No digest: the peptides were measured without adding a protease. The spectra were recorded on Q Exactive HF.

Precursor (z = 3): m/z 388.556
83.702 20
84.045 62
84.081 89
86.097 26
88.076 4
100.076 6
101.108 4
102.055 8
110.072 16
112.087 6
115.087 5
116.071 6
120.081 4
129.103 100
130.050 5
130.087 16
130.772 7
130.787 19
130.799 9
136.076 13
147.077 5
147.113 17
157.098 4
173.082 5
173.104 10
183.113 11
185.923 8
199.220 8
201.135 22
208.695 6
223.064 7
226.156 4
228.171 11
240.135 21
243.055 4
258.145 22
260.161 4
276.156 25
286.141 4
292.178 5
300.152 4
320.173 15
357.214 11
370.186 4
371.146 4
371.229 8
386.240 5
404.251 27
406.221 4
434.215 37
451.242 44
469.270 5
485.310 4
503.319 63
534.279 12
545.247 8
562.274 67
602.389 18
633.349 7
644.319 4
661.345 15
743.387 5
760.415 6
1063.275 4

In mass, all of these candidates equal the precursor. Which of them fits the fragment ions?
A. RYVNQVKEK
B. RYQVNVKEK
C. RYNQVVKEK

C, sequence RYNQVVKEK.

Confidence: firm
Fragment matches:
- Imm-E-H2O, 84.045
- Imm-K-NH3, 84.081
- Imm-K, 101.108
- Imm-E, 102.055
- Imm-R-NH3, 112.087
- y1-H2O, 129.103
- y1-NH3, 130.087
- Imm-Y, 136.076
- y1, 147.113
- y2-H2O, 258.145
- y2, 276.156
- a2, 292.178
- b2, 320.173
- y6-NH3 2+, 357.214
- y3-H2O, 386.240
- y3, 404.251
- a3, 406.221
- b3, 434.215
- y4-H2O, 485.310
- y4, 503.319
- a4, 534.279
- b4-NH3, 545.247
- b4, 562.274
- y5, 602.389
- a5, 633.349
- b5-NH3, 644.319
- b5, 661.345
- b6-NH3, 743.387
- b6, 760.415